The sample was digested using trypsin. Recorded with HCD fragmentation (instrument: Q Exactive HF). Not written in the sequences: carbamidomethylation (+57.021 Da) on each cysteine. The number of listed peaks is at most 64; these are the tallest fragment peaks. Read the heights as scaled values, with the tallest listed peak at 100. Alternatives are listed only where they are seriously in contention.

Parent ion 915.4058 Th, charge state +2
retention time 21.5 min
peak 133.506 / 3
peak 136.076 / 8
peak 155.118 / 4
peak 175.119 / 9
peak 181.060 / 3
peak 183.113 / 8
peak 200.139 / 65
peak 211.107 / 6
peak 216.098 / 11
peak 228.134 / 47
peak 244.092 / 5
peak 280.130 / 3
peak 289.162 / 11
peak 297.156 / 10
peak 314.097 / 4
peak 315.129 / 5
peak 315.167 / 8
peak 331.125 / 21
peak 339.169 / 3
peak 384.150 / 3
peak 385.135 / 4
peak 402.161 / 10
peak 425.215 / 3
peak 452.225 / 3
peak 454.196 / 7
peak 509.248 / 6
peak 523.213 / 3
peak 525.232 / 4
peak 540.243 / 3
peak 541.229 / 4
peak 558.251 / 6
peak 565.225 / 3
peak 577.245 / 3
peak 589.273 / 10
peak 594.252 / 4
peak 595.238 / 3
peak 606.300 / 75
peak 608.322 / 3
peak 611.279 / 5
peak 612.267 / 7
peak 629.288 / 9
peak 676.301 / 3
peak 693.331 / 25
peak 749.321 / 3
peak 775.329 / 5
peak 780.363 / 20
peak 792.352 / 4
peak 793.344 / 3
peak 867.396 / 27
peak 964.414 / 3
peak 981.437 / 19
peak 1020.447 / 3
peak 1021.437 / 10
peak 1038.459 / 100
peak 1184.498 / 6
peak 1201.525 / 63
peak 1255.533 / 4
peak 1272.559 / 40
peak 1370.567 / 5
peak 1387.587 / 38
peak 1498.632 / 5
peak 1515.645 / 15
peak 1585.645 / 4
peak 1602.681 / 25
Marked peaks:
* 175.119 = y_1 +R
* 289.162 = y_2 +N
* 452.225 = y_3 +Y
* 509.248 = y_4 +G
* 606.300 = y_5 +P
* 693.331 = y_6 +S
* 780.363 = y_7 +S
* 867.396 = y_8 +S
* 981.437 = y_9 +N
* 1038.459 = y_10 +G
* 1201.525 = y_11 +Y
* 1272.559 = y_12 +A
* 1387.587 = y_13 +D
* 1515.645 = y_14 +Q
* 1602.681 = y_15 +S
* 228.134 = b_2 +NL
* 315.167 = b_3 +S
* 558.251 = b_5 +QD
* 629.288 = b_6 +A
* 792.352 = b_7 +Y
* 589.273 = y_5-NH3
* 676.301 = y_6-NH3
* 964.414 = y_9-NH3
* 1020.447 = y_10-H2O
* 1021.437 = y_10-NH3
* 1184.498 = y_11-NH3
* 1255.533 = y_12-NH3
* 1370.567 = y_13-NH3
* 1498.632 = y_14-NH3
* 749.321 = y_14-H2O²⁺
* 1585.645 = y_15-NH3
* 211.107 = b_2-NH3
* 297.156 = b_3-H2O
* 425.215 = b_4-H2O
* 540.243 = b_5-H2O
* 541.229 = b_5-NH3
* 611.279 = b_6-H2O
* 612.267 = b_6-NH3
* 775.329 = b_7-NH3
* 200.139 = a_2
* 216.098 = int(SQ)
* 244.092 = int(QD)
* 315.129 = int(QDA)
* 331.125 = int(SQD)
* 402.161 = int(SQDA)
* 136.076 = imm(Y)
Peptide: NLSQDAYGNSSSPGYNR
Probability correct: 99%
Molecular formula: C75H112N24O30
Mass error: -0.3 ppm
Bond coverage: 15 of 16
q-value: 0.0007
Neutral mass: 1828.797 Da
Residues whose order the peaks leave open: N1-L2